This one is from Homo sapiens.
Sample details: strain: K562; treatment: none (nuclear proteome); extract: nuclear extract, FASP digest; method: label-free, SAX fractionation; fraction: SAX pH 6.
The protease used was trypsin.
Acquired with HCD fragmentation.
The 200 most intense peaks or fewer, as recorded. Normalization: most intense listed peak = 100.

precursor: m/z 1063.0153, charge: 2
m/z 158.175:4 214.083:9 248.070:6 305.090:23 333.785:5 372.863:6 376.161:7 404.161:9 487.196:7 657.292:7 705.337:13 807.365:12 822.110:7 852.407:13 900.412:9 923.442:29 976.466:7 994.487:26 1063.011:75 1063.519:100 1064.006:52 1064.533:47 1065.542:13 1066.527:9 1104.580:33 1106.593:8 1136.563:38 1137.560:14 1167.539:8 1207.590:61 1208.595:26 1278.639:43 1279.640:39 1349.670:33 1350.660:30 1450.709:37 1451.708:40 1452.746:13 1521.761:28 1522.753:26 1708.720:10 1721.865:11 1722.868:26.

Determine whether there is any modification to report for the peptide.
Yes. Modification(s): carbamidomethylation on C2.

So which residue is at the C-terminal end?
The residue is lysine (K).

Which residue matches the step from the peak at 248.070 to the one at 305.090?
Here the gap is 57.020, a match for glycine (G) with its residue mass of 57.021.

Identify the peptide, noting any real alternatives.
SC(+57.02)GVSLATAAAAAAAFGDEEKK, probability 0.99

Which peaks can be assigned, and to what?
705.337 y6, 852.407 y7, 923.442 y8, 994.487 y9, 1136.563 y11, 1207.590 y12, 1278.639 y13, 1349.670 y14, 1450.709 y15, 1521.761 y16, 1721.865 y18, 248.070 b2, 305.090 b3, 404.161 b4, 976.466 y9-H2O, 657.292 b7-H2O, 900.412 b10-H2O, 376.161 a4, 1063.011 p++, 1063.519 p++ isotope, 1137.560 y11 isotope, 1208.595 y12 isotope, 1279.640 y13 isotope, 1451.708 y15 isotope, 1522.753 y16 isotope

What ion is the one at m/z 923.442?
You are looking at y8 at m/z 923.442, which corresponds to the last 8 residues (AFGDEEKK), charge 1+.

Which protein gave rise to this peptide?
Lysine-specific demethylase 6A (KDM6A, O15550), residues 3 to 24.